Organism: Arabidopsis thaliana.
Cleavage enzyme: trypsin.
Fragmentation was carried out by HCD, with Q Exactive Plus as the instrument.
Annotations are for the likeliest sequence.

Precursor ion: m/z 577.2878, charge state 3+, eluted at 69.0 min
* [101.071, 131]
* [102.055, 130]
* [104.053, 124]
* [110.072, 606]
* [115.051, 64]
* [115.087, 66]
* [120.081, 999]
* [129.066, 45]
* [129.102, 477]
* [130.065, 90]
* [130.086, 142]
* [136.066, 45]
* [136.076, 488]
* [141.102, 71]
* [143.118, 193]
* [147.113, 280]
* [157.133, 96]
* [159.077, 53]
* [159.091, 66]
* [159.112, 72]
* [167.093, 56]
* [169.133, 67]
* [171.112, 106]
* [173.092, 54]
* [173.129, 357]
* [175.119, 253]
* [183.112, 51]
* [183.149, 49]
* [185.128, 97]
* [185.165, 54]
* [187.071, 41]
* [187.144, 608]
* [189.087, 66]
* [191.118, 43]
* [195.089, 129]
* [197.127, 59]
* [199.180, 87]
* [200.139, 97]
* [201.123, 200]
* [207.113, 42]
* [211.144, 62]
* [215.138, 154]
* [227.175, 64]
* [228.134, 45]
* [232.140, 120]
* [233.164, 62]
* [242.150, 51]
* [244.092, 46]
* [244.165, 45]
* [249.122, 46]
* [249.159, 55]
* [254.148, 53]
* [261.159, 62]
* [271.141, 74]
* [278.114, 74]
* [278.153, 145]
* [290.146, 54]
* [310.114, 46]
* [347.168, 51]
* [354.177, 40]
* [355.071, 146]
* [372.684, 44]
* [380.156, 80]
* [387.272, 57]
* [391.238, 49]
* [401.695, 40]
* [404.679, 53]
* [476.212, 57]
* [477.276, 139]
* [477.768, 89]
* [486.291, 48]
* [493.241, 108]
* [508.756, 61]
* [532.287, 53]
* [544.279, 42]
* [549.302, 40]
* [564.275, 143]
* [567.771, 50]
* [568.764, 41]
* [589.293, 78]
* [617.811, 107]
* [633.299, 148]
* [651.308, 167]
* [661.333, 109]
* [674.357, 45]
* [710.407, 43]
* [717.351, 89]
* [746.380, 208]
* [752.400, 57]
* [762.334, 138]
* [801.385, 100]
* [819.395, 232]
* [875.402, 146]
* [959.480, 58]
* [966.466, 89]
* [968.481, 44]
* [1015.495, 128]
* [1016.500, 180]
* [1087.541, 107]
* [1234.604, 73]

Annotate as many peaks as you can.
120.081 = Imm-F, 110.072 = Imm-H, 175.119 = y1, 819.395 = y6, 746.380 = b7-H2O, 651.308 = b6, 633.299 = b6-H2O, 564.275 = b5, 102.055 = Imm-E, 661.333 = y4, 493.241 = b4, 801.385 = y6-H2O, 966.466 = y7, 380.156 = b3, 290.146 = y2, 532.287 = y3, 968.481 = b9, 372.684 = y5-H2O 2+

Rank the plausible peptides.
(ac)-AEHLASIFGTEK(gg)DR (almost certain, 99%)

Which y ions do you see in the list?
y1, y2, y3, y4, y6 and y7.

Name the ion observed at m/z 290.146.
That peak, m/z 290.146, is y2: the last 2 residues (DR), charge 1+.

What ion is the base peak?
Identity of m/z 120.081: Imm-F - the immonium ion of phenylalanine.